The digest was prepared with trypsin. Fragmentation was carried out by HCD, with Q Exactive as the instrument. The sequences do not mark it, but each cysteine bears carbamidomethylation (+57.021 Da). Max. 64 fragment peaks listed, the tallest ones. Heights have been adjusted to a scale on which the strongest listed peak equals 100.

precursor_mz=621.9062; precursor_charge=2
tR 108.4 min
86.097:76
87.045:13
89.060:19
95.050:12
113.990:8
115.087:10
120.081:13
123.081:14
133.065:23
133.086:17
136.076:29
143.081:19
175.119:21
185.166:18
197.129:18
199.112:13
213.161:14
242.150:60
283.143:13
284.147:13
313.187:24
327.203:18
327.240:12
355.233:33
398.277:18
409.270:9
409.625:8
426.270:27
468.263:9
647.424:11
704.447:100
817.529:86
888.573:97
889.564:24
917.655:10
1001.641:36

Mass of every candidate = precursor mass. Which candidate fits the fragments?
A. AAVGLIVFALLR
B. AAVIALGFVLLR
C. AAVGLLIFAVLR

Answer: B (AAVIALGFVLLR).

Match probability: 90%
Peaks accounted for: immonium L/I 86.097, a2 115.087, immonium F 120.081, b2 143.081, y1 175.119, VI-CO internal 185.166, VI internal 213.161, b3 242.150, a4 327.240, b4 355.233, a5 398.277, y7++ 409.270, b5 426.270, y5 647.424, y6 704.447, y7 817.529, y8 888.573, y9 1001.641